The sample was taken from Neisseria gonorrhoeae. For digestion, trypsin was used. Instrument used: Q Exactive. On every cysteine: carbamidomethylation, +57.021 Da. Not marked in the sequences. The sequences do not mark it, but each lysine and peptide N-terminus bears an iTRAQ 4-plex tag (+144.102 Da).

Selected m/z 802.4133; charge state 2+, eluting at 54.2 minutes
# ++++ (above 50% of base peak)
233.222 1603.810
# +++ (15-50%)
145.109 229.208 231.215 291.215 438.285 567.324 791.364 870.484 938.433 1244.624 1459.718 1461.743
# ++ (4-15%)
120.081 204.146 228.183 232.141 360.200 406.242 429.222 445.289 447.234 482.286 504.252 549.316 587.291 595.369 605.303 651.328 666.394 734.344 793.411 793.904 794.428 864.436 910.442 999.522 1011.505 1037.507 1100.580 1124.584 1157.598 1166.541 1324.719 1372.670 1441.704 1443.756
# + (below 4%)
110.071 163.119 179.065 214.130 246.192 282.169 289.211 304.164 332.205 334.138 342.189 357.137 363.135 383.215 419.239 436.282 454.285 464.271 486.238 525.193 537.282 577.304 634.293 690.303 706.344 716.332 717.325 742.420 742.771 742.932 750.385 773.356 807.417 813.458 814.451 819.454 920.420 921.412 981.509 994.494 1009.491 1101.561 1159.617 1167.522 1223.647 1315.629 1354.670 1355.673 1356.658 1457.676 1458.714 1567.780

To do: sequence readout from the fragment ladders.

For precursor m/z 802.4133 and charge 2+: neutral mass 1602.812 Da.

y fragments, read from the C-terminus, starting with one water and one proton (19.018):
y1 291.215: +272.197 = K(+144.10)
y2 438.285: +147.070 = F
y3 567.324: +129.039 = E
y4 666.394: +99.070 = V
y5 813.458: +147.064 = F
y6 870.484: +57.026 = G
y7 999.522: +129.038 = E
y8 1100.580: +101.058 = T
y9 1157.598: +57.018 = G
y10 1244.624: +87.026 = S
y11 1372.670: +128.046 = Q
Final y -> MH+: 231.15 = S with the terminal +144.10

From a start of one proton (1.007), the b ions read from the N-terminal end:
b1 232.141: +231.134 = S with the terminal +144.10
b2 360.200: +128.059 = Q
b3 447.234: +87.034 = S
b4 504.252: +57.018 = G
b5 605.303: +101.051 = T
b6 734.344: +129.041 = E
b7 791.364: +57.020 = G
b8 938.433: +147.069 = F
b9 1037.507: +99.074 = V
b10 1166.541: +129.034 = E
Last b -> MH+ - H2O (whole peptide): 419.27 = a gap, perhaps F + K(+144.10)

SQSGTEGFVEFK is the matched peptide, and its calculated mass is 1602.813 Da.

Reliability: very strong
Matched peaks:
120.081: imm F
145.109: whole tag
204.146: a1
232.141: b1
291.215: y1
304.164: int GFV
332.205: a2
334.138: int EGF
342.189: b2-H2O
360.200: b2
419.239: a3
429.222: b3-H2O
438.285: y2
447.234: b3
486.238: b4-H2O
504.252: b4
549.316: y3-H2O
567.324: y3
577.304: a5
587.291: b5-H2O
605.303: b5
666.394: y4
706.344: a6
716.332: b6-H2O
717.325: b6-NH3
734.344: b6
773.356: b7-H2O
791.364: b7
793.411: parent-H2O++
793.904: parent-NH3++
813.458: y5
870.484: y6
910.442: a8
920.420: b8-H2O
921.412: b8-NH3
938.433: b8
981.509: y7-H2O
999.522: y7
1037.507: b9
1100.580: y8
1157.598: y9
1166.541: b10
1244.624: y10
1354.670: y11-H2O
1355.673: y11-NH3
1372.670: y11
1603.810: parent